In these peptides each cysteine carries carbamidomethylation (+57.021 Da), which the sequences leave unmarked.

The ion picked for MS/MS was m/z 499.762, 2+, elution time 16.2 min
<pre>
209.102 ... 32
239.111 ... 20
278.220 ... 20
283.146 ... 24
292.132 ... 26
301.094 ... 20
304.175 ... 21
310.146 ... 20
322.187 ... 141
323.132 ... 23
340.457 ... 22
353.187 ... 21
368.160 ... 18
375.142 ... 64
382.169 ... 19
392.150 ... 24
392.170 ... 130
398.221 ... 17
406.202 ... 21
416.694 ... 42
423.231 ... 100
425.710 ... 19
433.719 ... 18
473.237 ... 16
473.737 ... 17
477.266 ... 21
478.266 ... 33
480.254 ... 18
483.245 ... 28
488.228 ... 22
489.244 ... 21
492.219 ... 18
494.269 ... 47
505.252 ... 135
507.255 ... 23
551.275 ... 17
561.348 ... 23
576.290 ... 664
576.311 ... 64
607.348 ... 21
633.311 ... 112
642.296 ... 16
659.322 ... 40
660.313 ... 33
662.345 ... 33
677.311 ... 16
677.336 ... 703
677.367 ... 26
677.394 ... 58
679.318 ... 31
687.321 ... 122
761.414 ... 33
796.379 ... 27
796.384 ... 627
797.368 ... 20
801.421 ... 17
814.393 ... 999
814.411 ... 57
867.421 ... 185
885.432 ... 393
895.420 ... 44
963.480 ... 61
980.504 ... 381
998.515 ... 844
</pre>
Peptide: LAHTALGCR
Estimated confidence: 99%
Modified residues: only the fixed ones | Matched intensity: 76% | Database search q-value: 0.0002 | Species: Caulobacter vibrioides | Observed mass: 997.509 Da | Residues whose order the peaks leave open: G7-R9
Marked peaks: internal AH (209.102), internal HT (239.111), b(3)-H2O (304.175), b(3) (322.187), y(3)-NH3 (375.142), y(3) (392.170), b(4) (423.231), y(4)-NH3 (488.228), b(5) (494.269), y(4) (505.252), y(5) (576.290), b(6) (607.348), y(6)-H2O (659.322), y(6)-NH3 (660.313), y(6) (677.336), y(7)-H2O (796.384), y(7)-NH3 (797.368), y(7) (814.393), y(8)-H2O (867.421), y(8) (885.432), precursor (998.515)

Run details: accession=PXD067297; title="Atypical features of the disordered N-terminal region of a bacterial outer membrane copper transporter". Organism(s): Caulobacter vibrioides NA1000. Digested with trypsin. The measurements were made on timsTOF Pro.